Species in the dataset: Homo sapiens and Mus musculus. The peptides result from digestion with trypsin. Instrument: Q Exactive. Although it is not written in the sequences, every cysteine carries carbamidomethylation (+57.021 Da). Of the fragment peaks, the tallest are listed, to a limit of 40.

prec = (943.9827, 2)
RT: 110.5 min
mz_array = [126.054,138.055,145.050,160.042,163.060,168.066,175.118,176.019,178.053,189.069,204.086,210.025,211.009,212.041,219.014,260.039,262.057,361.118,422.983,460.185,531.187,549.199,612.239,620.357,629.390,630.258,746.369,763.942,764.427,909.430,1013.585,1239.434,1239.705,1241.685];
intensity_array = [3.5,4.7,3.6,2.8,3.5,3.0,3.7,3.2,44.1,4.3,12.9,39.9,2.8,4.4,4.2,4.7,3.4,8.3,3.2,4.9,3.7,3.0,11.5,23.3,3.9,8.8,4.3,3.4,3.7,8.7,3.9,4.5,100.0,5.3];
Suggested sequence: GMGDSTVPEQQKVELLR, probability 90%
Modified residues: none | Precursor error: -3.1 ppm | Protein match: Carnitine O-acetyltransferase (Crat, P47934) | Protein positions: 481-497 | Taxon: Mus musculus | Observed mass: 1885.951 Da | Residues the ladder does not order: G1-M2, G3-D4, S5-T6, P8-K12, V13-L16
Explained peaks: y1+ = 175.118, b2+ = 189.069, b4+ = 361.118, b6-H2O+ = 531.187, b6+ = 549.199, y10++ = 620.357, y5+ = 629.390, b7-H2O+ = 630.258, y13++ = 763.942, y10+ = 1239.705